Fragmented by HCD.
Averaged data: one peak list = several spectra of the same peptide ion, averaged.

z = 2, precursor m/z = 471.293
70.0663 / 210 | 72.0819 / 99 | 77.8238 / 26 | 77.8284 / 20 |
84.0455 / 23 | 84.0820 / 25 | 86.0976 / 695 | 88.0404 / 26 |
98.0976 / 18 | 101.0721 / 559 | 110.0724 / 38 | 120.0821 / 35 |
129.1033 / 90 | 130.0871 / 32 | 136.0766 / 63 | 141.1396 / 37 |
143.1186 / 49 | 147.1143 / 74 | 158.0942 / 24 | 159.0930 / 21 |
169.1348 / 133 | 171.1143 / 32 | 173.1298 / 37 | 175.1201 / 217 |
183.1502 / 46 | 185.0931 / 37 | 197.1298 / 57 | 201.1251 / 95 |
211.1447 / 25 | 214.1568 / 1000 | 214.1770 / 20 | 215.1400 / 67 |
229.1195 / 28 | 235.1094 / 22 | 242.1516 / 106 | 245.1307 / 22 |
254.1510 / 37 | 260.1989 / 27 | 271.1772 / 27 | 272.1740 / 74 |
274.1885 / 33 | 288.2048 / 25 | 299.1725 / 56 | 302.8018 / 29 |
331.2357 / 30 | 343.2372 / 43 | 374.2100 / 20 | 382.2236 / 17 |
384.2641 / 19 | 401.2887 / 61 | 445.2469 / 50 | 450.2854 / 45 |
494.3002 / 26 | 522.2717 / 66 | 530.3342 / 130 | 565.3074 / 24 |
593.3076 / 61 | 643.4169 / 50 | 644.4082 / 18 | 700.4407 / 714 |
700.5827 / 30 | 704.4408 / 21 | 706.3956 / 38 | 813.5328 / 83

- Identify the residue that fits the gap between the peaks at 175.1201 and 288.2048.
  The match is leucine or isoleucine (L/I): gap 113.0847, residue mass 113.0841.

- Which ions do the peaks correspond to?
  Imm-E-H2O (84.0455) | Imm-L/I (86.0976) | a1 (101.0721) | internal LG-CO (143.1186) | y1-NH3 (158.0942) | internal LG (171.1143) | y1 (175.1201) | a2 (214.1568) | b2 (242.1516) | a3 (271.1772) | y2 (288.2048) | b3 (299.1725) | y3-NH3 (384.2641) | y3 (401.2887) | y4 (530.3342) | y5 (643.4169) | y6 (700.4407) | y7 (813.5328)

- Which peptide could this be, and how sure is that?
  (+57.02)-ALGIELLR [0.99]

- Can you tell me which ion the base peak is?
  m/z 214.1568 is due to a2, that is, the first 2 residues (AL), charge 1+, minus CO.

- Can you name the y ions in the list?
  y1, y2, y3, y4, y5, y6 and y7.

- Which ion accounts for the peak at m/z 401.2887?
  m/z 401.2887: y3, the last 3 residues (LLR), charge 1+.

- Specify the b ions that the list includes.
  b2 and b3.